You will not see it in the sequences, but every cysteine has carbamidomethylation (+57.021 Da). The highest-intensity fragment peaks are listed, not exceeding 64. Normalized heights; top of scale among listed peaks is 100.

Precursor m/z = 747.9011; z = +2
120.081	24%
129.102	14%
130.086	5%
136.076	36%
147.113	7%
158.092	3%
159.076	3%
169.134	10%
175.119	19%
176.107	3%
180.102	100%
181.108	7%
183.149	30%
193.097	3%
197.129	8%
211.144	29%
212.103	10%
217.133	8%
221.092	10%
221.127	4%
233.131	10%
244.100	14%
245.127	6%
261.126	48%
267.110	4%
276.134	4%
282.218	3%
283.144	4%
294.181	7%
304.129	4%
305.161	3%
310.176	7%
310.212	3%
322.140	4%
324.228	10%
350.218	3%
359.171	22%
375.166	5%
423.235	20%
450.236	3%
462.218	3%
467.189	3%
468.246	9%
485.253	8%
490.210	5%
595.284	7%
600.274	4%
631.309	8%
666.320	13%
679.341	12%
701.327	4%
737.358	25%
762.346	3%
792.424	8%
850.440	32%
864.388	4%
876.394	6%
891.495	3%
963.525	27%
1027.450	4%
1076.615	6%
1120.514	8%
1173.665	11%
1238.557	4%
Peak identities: 120.081 -> immonium F, 136.076 -> immonium Y, 158.092 -> y(1)-NH3, 175.119 -> y(1), 193.097 -> a(2), 221.092 -> b(2), 304.129 -> b(3)-H2O, 305.161 -> y(2)-NH3, 322.140 -> b(3), 324.228 -> PII internal, 423.235 -> y(3), 595.284 -> y(5), 666.320 -> y(6), 737.358 -> y(7), 850.440 -> y(8), 963.525 -> y(9), 1076.615 -> y(10), 1173.665 -> y(11)
Assignment: YGTPIILAAGDTFR
P(correct): 99%
Other candidates: n/a
Elemental formula: C69H107N17O20; Calculated monoisotopic mass: 1493.7878 Da; Mass error: -0.1 ppm; Matched intensity: 35%; Backbone bonds with an ion: 10 of 13; Neutral mass: 1493.788 Da; Order taken from the database: Y1-G2, G10-D11, T12-F13

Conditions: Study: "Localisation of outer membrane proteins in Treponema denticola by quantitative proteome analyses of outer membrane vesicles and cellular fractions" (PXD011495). This one is from Treponema denticola ATCC 35405. Sample details: strain: ATCC 35405. Digestion of the proteins employed trypsin. Acquisition instrument: Q Exactive.